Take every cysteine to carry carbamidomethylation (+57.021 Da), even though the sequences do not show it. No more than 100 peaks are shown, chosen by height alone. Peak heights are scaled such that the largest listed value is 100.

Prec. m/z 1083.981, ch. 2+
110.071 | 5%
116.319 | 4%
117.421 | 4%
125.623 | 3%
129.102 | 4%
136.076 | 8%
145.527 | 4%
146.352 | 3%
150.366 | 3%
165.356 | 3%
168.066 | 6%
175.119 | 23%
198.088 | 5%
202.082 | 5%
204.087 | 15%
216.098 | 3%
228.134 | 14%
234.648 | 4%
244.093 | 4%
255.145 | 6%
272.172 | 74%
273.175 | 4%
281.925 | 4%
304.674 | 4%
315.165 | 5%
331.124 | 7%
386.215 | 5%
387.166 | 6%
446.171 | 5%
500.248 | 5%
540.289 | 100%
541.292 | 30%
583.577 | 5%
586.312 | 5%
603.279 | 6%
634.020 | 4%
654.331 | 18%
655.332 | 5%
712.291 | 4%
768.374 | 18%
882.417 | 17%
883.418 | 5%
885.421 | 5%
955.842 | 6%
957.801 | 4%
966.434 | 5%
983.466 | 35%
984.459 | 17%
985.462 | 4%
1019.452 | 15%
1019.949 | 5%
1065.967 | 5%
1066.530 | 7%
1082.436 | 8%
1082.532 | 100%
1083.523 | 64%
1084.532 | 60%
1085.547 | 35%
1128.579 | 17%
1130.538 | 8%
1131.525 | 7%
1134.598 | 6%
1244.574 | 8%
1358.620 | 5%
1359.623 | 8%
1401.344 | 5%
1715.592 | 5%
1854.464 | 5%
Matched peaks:
m/z 175.12: y1 +R
m/z 272.17: y2 +P
m/z 386.22: y3 +N
m/z 540.29: y5 +PG
m/z 654.33: y6 +N
m/z 768.37: y7 +N
m/z 882.42: y8 +N
m/z 983.47: y9 +T
m/z 1130.54: y10 +F
m/z 1244.57: y11 +N
m/z 1358.62: y12 +N
m/z 228.13: b2 +LN
m/z 315.17: b3 +S
m/z 255.15: y2-NH3
m/z 966.43: y9-NH3
m/z 198.09: int SQ-H2O
m/z 202.08: int NS
m/z 216.10: int SQ
m/z 244.09: int QD
m/z 331.12: int SQD
m/z 136.08: immonium Y
m/z 273.18: y2 13C
m/z 541.29: y5 13C
m/z 655.33: y6 13C
m/z 883.42: y8 13C
m/z 1359.62: y12 13C
Peptide candidates:
1. LNSQDSYNNFTNNNPGNPR as its M+1 isotope	more likely than not
2. LNSQ(+0.98)DSYNNFTNNNPGNPR	less likely
Taxon: Homo sapiens

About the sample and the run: Species: Homo sapiens. The sample: strain: SH-SY5Y; material: cells; genotype: tetracycline-inducible TrkA expression, induced; treatment: NGF, unstimulated control (SILAC mix); method: Q Exactive, triple SILAC labelling; extract: whole proteome, fractionated; silac time points: 0, 24, 48 h; fraction: F3. The proteins underwent trypsin digestion. Fragmentation by HCD.